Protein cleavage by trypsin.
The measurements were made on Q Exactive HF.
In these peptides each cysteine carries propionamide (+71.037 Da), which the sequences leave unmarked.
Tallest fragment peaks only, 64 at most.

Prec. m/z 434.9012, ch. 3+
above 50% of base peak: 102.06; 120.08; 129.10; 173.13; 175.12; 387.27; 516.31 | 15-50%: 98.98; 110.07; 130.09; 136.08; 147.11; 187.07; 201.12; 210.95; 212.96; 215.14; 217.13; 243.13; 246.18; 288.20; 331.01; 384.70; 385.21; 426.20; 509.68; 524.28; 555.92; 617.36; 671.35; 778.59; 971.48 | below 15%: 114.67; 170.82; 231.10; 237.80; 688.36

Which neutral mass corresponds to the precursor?
A neutral mass of 1301.682 Da follows from (m/z − 1.00728) × 3.

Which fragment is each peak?
175.12 (y1), 288.20 (y2), 387.27 (y3), 516.31 (y4), 617.36 (y5), 201.12 (b2), 971.48 (y9-H2O), 173.13 (a2), 102.06 (immonium E)

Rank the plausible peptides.
ISIEGGETEVIR (99%)

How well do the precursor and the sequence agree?
Calculation gives m/z 434.9015, hence an error of -0.7 ppm.

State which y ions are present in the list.
y1, y2, y3, y4 and y5.